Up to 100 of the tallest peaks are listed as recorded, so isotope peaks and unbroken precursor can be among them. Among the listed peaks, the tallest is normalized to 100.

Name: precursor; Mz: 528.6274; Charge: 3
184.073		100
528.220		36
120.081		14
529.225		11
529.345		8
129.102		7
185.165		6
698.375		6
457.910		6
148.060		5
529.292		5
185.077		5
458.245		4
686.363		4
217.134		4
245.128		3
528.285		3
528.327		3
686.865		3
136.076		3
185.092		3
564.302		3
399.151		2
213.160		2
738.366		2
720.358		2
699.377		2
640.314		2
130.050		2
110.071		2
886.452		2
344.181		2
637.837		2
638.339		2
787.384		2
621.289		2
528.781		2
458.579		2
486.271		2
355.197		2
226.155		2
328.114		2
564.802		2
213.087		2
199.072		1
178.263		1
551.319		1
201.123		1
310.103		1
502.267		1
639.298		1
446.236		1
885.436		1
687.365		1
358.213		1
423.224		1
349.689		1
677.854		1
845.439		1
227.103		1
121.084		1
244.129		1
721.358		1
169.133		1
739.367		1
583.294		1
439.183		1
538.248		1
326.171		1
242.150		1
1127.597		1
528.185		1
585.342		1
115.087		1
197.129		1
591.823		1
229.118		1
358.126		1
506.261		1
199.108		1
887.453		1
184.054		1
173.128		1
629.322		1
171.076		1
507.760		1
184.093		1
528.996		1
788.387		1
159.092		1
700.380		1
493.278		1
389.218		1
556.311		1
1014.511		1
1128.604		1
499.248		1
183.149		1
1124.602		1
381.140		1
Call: IVPFLQVFGHGKANG (99%)
PTMs: none
Neutral mass: 1582.860 Da
Residues the ladder does not order: I1-V2, K12-G15
Ion assignments:
120.081	imm F
185.165	a2
457.910	y13+++
458.245	y13+++ M+1
686.363	y13++
686.865	y13++ M+1
564.302	y11++
213.160	b2
640.314	y7
110.071	imm H
886.452	y9
637.837	y12++
638.339	y12++ M+1
787.384	y8
458.579	y13+++ M+2
564.802	y11++ M+1
446.236	y5
687.365	y13++ M+2
677.854	y13-NH3++
121.084	imm F M+1
583.294	y6
1127.597	y11
887.453	y9 M+1
629.322	y12-NH3++
507.760	y10++
788.387	y8 M+1
389.218	y4
1014.511	y10
1128.604	y11 M+1
499.248	y10-NH3++
Probable co-eluting peptide: DPPEVTVFPKEPVE (3+), giving y1 148.060, b2 213.087, y3 344.181, b4 439.183, b5 538.248, b6 639.298, y6 698.375, b7 738.366, y7 845.439, b8 885.436

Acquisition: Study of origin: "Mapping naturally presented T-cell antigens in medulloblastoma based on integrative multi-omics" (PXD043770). In terms of species, the sample is from Homo sapiens. No protease step here; the peptides were measured undigested. Instrument used: Orbitrap Fusion Lumos. Fragmentation used: HCD.